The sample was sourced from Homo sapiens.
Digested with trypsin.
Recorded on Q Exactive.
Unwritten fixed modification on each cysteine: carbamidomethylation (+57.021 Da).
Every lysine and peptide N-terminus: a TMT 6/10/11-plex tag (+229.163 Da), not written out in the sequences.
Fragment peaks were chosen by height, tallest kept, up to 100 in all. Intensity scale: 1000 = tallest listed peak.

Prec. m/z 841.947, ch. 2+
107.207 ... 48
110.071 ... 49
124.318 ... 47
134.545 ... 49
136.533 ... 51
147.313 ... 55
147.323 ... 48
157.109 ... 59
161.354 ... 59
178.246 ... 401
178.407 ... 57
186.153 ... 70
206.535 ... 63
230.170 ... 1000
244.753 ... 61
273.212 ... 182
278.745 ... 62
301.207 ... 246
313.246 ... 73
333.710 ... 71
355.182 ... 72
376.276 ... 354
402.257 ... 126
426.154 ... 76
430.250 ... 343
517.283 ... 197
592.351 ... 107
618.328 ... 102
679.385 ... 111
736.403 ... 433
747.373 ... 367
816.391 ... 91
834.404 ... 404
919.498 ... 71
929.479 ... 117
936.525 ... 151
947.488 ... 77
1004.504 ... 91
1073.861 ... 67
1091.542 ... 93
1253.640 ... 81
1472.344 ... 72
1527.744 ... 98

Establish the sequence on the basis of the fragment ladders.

Charge 2+ and m/z 841.947 put the neutral mass of the precursor at 1681.879 Da.

y ladder from the C-terminus, baseline water + proton = 19.018:
y1 376.276: +357.258 = K(+229.16)
y3 592.351: +216.075 = a gap that may be D + T, or E + S (this step gives no order)
y4 679.385: +87.034 = S
y5 736.403: +57.018 = G
y7 936.525: +200.122 = a gap that may be L/I + S, or T + V (this step gives no order)
y? 1253.640: +317.115 = a gap that may be M + W (this step gives no order)
Intact peptide (MH+) less the final y ion: 429.25 = a gap that may be A + E, after taking off the terminal +229.16 (this step gives no order)

Stepping through the b ions from the N-terminus, beginning from a proton (1.007):
b1 301.207: +300.200 = A with the terminal +229.16
b2 430.250: +129.043 = E
b3 517.283: +87.033 = S
b4 618.328: +101.045 = T
b5 747.373: +129.045 = E
b6 834.404: +87.031 = S
b7 947.488: +113.084 = L/I
b8 1004.504: +57.016 = G
b9 1091.542: +87.038 = S
From: last b ion; to: whole peptide (MH+ - H2O); difference: 573.33 = an unassigned stretch

Sequence with mass gaps: AESTESLGS[216.075]K. I and L are not distinguished.

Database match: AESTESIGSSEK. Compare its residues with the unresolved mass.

216.075 Da is SE, whose residues add up to 216.075.
The whole peptide comes to 1681.878 Da, against 1681.879 measured.

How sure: 99%
Fragment assignments: 230.170: whole tag, 273.212: a1, 301.207: b1, 376.276: y1, 402.257: a2, 430.250: b2, 517.283: b3, 592.351: y3, 618.328: b4, 679.385: y4, 736.403: y5, 747.373: b5, 816.391: b6-H2O, 834.404: b6, 919.498: y7-NH3, 929.479: b7-H2O, 936.525: y7, 947.488: b7, 1004.504: b8, 1091.542: b9, 1253.640: y10